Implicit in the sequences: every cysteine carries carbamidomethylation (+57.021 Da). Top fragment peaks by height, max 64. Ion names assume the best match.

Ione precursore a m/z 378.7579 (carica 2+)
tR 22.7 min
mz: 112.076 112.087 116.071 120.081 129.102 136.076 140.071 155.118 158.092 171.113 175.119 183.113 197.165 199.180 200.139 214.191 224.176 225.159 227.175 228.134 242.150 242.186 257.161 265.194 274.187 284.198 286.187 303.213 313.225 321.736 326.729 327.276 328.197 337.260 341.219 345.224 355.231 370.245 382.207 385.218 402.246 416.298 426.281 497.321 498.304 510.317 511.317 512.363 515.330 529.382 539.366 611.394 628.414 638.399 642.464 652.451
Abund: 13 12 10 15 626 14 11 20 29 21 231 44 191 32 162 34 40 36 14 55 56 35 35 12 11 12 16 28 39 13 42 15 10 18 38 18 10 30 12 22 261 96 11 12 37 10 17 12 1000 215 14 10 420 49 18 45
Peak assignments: imm(R-NH3) at 112.087, y1-NH3 at 158.092, LG internal at 171.113, y1 at 175.119, IL-CO internal at 199.180, a2 at 214.191, b2-H2O at 224.176, b2-NH3 at 225.159, IL internal at 227.175, GAV internal at 228.134, LGA internal at 242.150, b2 at 242.186, y2-NH3 at 257.161, y2 at 274.187, ILG internal at 284.198, a3 at 327.276, y3-NH3 at 328.197, b3-H2O at 337.260, LGAV internal at 341.219, y3 at 345.224, ILGA internal at 355.231, prec-NH3++ at 370.245, y4-NH3 at 385.218, y4 at 402.246, y5-NH3 at 498.304, y5 at 515.330, y6 at 628.414
Best candidate: KILGAVR (prob. 99%)
Modified residues: none | Formula: C34H65N11O8 | Mass error: -0.7 ppm | Matched intensity: 59% | Backbone bonds with an ion: 6 of 6 | Observed mass: 755.501 Da | Stretches of unproven order: none

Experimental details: Experimental condition: run type: standard. The data were collected using HCD fragmentation. Sample: chemically synthesised peptides.